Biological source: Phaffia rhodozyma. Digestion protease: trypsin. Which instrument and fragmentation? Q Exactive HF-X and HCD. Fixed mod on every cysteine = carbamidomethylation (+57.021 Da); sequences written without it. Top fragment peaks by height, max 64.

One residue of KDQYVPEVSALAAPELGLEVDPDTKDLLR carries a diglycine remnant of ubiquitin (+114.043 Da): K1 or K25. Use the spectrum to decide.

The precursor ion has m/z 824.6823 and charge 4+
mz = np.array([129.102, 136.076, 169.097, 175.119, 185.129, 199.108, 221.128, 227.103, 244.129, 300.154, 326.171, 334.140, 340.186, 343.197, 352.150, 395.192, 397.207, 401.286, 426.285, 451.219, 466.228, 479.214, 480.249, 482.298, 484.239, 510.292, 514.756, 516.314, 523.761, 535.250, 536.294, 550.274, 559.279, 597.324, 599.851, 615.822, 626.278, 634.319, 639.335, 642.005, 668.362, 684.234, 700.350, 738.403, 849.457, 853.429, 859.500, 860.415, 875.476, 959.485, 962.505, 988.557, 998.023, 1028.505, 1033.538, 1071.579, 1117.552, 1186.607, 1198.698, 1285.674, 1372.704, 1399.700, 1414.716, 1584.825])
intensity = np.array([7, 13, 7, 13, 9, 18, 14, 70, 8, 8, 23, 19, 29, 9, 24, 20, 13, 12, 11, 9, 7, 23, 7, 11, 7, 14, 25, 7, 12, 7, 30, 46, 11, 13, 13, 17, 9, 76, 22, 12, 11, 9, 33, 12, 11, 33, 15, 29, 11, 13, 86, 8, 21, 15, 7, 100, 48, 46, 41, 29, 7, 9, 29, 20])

It is on K25, making the peptide KDQYVPEVSALAAPELGLEVDPDTK(gg)DLLR. With the modification on K25 there is a fit to b5 at 634.319, y16^2 at 962.505 and y8 at 1071.579; with it on K1 there is not.

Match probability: 99%
What each peak is: y1 +R at 175.12, y3 +LL at 401.29, y4 +D at 516.31, y6 +TK(gg) at 859.50, y8 +PD at 1071.58, y8^2 at 536.29, y9 +D at 1186.61, y10 +V at 1285.67, y11 +E at 1414.72, y13 +GL at 1584.83, y14^2 +L at 849.46, y16^2 +PE at 962.51, y16^3 at 642.01, y17^2 +A at 998.02, y18^2 +A at 1033.54, b2 +KD at 244.13, b4 +QY at 535.25, b5 +V at 634.32, b7 +PE at 860.42, b8 +V at 959.49, b8^2 at 480.25, b9^2 +S at 523.76, b10 +A at 1117.55, b10^2 at 559.28, b11^2 +L at 615.82, b13 +AA at 1372.70, b2-17 at 227.10, b9-18 at 1028.51, b9-18^2 at 514.76, b10-18^2 at 550.27, internal AP at 169.10, internal AL at 185.13, internal ELG at 300.15, internal VPE at 326.17, internal PEL at 340.19, internal SALA at 343.20, internal PELG at 397.21, internal PEVSA at 484.24, internal PELGL at 510.29, internal PEVSAL at 597.32, internal PELGLE at 639.34, Y immonium at 136.08